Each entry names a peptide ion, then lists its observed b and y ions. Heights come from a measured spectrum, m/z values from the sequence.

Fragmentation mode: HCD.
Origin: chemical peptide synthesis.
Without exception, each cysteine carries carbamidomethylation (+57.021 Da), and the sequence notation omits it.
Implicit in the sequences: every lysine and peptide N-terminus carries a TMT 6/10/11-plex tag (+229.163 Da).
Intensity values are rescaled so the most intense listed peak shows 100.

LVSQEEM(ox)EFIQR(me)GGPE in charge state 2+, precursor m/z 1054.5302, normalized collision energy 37
245.113, 25 (y2)
302.135, 5 (y3)
343.254, 100 (b1)
359.156, 5 (y4)
442.323, 67 (b2)
529.273, 8 (y5)
529.355, 25 (b3)
657.331, 4 (y6)
770.416, 8 (y7)
786.456, 23 (b5)
875.456, 1 (b12^2)
915.498, 25 (b6)
917.484, 17 (y8)
981.004, 1 (b15^2)
1046.526, 11 (y9)
1062.534, 2 (b7)
1191.576, 5 (b8)
1322.604, 2 (y11)
1338.645, 3 (b9)
1451.729, 3 (b10)
1666.738, 2 (y14)
1765.806, 2 (y15)

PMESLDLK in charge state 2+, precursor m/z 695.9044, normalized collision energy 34
327.223, 2 (b1)
376.276, 30 (y1)
458.263, 16 (b2)
489.360, 100 (y2)
587.306, 25 (b3)
604.387, 15 (y3)
674.338, 12 (b4)
717.471, 8 (y4)
787.422, 7 (b5)
804.503, 19 (y5)
902.449, 49 (b6)
933.545, 7 (y6)
1015.533, 7 (b7)
1064.586, 4 (y7)

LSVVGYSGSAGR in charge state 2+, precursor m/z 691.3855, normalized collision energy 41
175.119, 64 (y1)
232.140, 13 (y2)
303.178, 14 (y3)
343.254, 62 (b1)
390.210, 8 (y4)
430.286, 100 (b2)
447.231, 10 (y5)
529.355, 77 (b3)
534.263, 17 (y6)
628.423, 46 (b4)
685.445, 80 (b5)
697.326, 8 (y7)
754.348, 44 (y8)
848.508, 20 (b6)
853.416, 38 (y9)
935.540, 8 (b7)
952.485, 19 (y10)
992.561, 9 (b8)
1039.517, 57 (y11)
1079.593, 6 (b9)

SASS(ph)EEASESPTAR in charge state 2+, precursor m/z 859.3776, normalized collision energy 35
175.119, 100 (y1)
246.156, 16 (y2)
317.202, 38 (b1)
388.239, 54 (b2)
444.257, 34 (y4)
475.271, 23 (b3)
531.289, 84 (y5)
660.331, 10 (y6)
747.363, 16 (y7)
818.400, 45 (y8)
947.443, 15 (y9)
1076.485, 38 (y10)

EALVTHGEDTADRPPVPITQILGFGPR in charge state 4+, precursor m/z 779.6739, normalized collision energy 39
175.119, 5 (y1)
272.172, 4 (y2)
329.193, 5 (y3)
359.213, 16 (b1)
430.250, 42 (b2)
440.758, 21 (b6^2)
469.269, 24 (b7^2)
476.262, 4 (y4)
533.283, 30 (y5)
533.790, 16 (b8^2)
543.334, 100 (b3)
574.627, 8 (b14^3)
591.304, 19 (b9^2)
599.851, 4 (y11^2)
606.978, 5 (b15^3)
640.000, 14 (b16^3)
641.827, 5 (b10^2)
642.402, 82 (b4)
646.367, 30 (y6)
672.351, 4 (b17^3)
677.346, 5 (b11^2)
710.046, 6 (b18^3)
734.859, 6 (b12^2)
743.450, 80 (b5)
743.729, 4 (b19^3)
746.438, 10 (y14^2)
759.451, 15 (y7)
786.415, 6 (b20^3)
791.749, 11 (y22^3)
812.910, 5 (b13^2)
824.488, 29 (y15^2)
880.509, 2 (b6)
882.002, 4 (y16^2)
887.510, 10 (y8)
909.963, 1 (b15^2)
917.520, 7 (y17^2)
959.497, 11 (b16^2)
968.044, 30 (y18^2)
988.557, 20 (y9)
1025.558, 18 (y19^2)
1064.565, 2 (b18^2)
1090.079, 12 (y20^2)
1101.641, 6 (y10)
1115.089, 2 (b19^2)
1118.590, 66 (y21^2)
1179.119, 3 (b20^2)
1187.119, 8 (y22^2)
1198.694, 24 (y11)
1237.643, 3 (y23^2)
1297.763, 2 (y12)
1394.815, 2 (y13)
1468.712, 1 (b12)
1491.868, 13 (y14)

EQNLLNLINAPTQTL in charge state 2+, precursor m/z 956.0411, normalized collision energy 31
132.102, 8 (y1)
233.150, 4 (y2)
359.213, 5 (b1)
361.208, 13 (y3)
462.256, 5 (y4)
487.271, 6 (b2)
559.309, 100 (y5)
601.314, 17 (b3)
630.346, 23 (y6)
714.398, 41 (b4)
744.389, 5 (y7)
827.482, 53 (b5)
857.473, 2 (y8)
941.525, 73 (b6)
1054.609, 79 (b7)
1167.693, 65 (b8)
1281.736, 53 (b9)
1352.774, 66 (b10)

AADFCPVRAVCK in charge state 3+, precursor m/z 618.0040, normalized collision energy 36
301.207, 18 (b1)
372.244, 10 (b2)
376.276, 35 (y1)
431.760, 4 (y5^2)
487.271, 87 (b3)
529.821, 9 (y7^2)
536.306, 35 (y2)
573.800, 11 (b8^2)
609.319, 6 (b9^2)
609.836, 10 (y8^2)
634.340, 25 (b4)
635.375, 23 (y3)
658.853, 4 (b10^2)
683.370, 100 (y9^2)
706.412, 37 (y4)
740.884, 8 (y10^2)
776.402, 14 (y11^2)
794.370, 48 (b5)
990.492, 8 (b7)
1058.634, 3 (y7)
1365.733, 7 (y9)

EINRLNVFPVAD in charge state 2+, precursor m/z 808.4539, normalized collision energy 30
205.082, 9 (y2)
359.213, 18 (b1)
401.203, 62 (y4)
472.297, 6 (b2)
485.288, 15 (b6^2)
534.822, 26 (b7^2)
548.271, 15 (y5)
586.340, 6 (b3)
608.356, 91 (b8^2)
656.882, 62 (b9^2)
706.417, 100 (b10^2)
741.935, 68 (b11^2)
742.441, 94 (b4)
969.568, 3 (b6)
1068.636, 9 (b7)
1215.705, 21 (b8)
1257.695, 6 (y11)

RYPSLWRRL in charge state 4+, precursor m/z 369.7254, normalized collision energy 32
132.102, 5 (y1)
193.639, 52 (b1^2)
275.171, 21 (b2^2)
288.203, 12 (y2)
309.856, 7 (y7^3)
315.695, 8 (y4^2)
323.697, 4 (b3^2)
364.210, 4 (y8^3)
367.213, 60 (b4^2)
372.237, 12 (y5^2)
386.271, 7 (b1)
396.900, 11 (b7^3)
415.753, 55 (y6^2)
423.755, 15 (b5^2)
448.933, 7 (b8^3)
464.280, 100 (y7^2)
516.795, 5 (b6^2)
545.811, 19 (y8^2)
594.846, 5 (b7^2)
733.419, 3 (b4)

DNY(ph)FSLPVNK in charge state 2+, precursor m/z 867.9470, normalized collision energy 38
345.197, 34 (b1)
376.276, 41 (y1)
459.240, 16 (b2)
490.319, 33 (y2)
589.387, 6 (y3)
686.440, 100 (y4)
702.270, 14 (b3)
799.524, 13 (y5)
849.338, 13 (b4)
886.556, 10 (y6)
936.370, 20 (b5)
1033.624, 7 (y7)
1049.454, 22 (b6)
1245.575, 4 (b8)
1359.618, 4 (b9)
1390.697, 3 (y9)